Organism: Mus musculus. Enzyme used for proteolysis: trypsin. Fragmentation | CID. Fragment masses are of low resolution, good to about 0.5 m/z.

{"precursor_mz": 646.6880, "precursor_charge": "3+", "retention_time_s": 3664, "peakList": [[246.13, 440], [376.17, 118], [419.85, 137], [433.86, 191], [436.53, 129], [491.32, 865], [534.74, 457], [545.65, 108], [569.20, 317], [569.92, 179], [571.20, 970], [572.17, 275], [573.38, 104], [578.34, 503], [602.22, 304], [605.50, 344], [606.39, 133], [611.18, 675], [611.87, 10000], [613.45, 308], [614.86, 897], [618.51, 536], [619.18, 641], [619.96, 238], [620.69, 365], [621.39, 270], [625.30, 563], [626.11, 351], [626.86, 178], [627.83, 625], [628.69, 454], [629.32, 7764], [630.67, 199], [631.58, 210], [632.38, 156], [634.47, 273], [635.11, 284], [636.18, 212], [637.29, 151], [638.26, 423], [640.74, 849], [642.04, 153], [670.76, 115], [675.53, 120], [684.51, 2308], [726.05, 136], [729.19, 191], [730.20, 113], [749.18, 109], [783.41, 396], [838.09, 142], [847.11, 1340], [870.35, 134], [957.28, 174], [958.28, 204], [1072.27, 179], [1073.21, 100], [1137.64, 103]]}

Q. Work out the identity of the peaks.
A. y2 +AR 246.13 | y7 783.41 | y11^2+ 605.50 | b7^2+ 491.32 | b8^2+ +S 534.74 | b9^2+ +S 578.34 | b10^2+ +V 627.83 | b14^2+ 847.11 | b9-H2O^2+ 569.20 | y5 or b3 571.20 | p-H2O^3+ 640.74

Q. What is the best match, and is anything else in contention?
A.
  [TMT6plex]-DILASHDSSVIPLDAR	99%

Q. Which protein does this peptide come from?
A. Conserved oligomeric Golgi complex subunit 6 (Cog6, A0A0R4J0L5), residues 451 to 466.

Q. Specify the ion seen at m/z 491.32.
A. m/z 491.32, ion b7^2+, the first 7 residues (DILASHD), charge 2+.